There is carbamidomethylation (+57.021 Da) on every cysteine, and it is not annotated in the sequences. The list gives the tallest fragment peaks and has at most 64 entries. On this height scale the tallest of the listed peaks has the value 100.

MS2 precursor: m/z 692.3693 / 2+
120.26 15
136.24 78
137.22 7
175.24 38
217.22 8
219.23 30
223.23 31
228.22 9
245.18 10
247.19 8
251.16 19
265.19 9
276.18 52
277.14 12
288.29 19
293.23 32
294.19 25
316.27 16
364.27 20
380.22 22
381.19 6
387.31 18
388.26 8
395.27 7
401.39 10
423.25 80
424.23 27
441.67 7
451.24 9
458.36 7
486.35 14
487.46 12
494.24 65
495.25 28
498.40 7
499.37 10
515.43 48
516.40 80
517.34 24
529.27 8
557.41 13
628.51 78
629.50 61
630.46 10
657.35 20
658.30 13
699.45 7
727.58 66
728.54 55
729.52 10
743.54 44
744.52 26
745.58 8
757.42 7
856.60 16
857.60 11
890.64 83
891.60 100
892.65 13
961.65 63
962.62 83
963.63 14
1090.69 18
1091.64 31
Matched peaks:
y1: 175.24
y2: 288.29
y3: 401.39
y4: 515.43
y5: 628.51
y6: 727.58
y6(2+): 364.27
y7: 890.64
y8: 961.65
y9: 1090.69
b2: 294.19
b3: 423.25
b4: 494.24
b5: 657.35
y4-17: 498.40
b2-18: 276.18
a3: 395.27
imm Y: 136.24
b3 13C: 424.23
b4 13C: 495.25
Candidates, best first:
1. (carb)-SYEAYVLNIIR | 0.90
Elemental formula: C63H98N16O19
Monoisotopic mass: 1382.7194 Da
Mass error: +3.3 ppm
Intensity explained: 47%
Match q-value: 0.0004
From protein: Sodium/potassium-transporting ATPase subunit beta-1 (Atp1b1, P14094)
Position in protein: 97-107
Taxon: Mus musculus
Neutral mass: 1382.724 Da

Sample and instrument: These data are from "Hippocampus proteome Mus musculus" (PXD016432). The sample is from Mus musculus. Enzymatic digestion was performed using trypsin. The instrument in this experiment was Orbitrap Fusion ETD; ions were fragmented by HCD. Expect fragment mass errors of up to 0.5 m/z.